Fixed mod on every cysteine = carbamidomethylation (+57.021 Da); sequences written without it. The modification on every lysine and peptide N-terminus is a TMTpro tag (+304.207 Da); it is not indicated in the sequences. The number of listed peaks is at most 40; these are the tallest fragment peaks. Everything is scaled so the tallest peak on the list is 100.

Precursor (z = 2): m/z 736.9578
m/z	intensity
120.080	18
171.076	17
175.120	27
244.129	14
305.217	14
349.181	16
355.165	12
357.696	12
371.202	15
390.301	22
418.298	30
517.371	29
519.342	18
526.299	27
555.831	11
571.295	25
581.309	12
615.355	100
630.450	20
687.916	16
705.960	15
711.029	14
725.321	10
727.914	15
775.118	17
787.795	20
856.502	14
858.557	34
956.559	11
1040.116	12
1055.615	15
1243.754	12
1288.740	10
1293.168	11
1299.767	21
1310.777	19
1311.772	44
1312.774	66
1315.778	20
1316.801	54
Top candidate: LVLLDNLNVR, probability 99%
Mods: only the fixed ones; Calculated mass: 1471.9047 Da; Share of listed intensity explained: 34%; Organism: Homo sapiens; Neutral mass: 1471.901 Da; Termini: one end was not made by the enzyme; Stretches of unproven order: L4-D5, N6-V9
Ion assignments:
| m/z | ion |
|---|---|
| 175.12 | y1 |
| 371.20 | y3-NH3 |
| 390.30 | a1 |
| 418.30 | b1 |
| 517.37 | b2 |
| 615.36 | y5 |
| 630.45 | b3 |
| 858.56 | b5 |
| 956.56 | y8 |
| 1055.62 | y9 |

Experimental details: Taxonomy: Homo sapiens. The digesting enzyme was trypsin. MS instrument: Orbitrap Astral | fragmentation: HCD.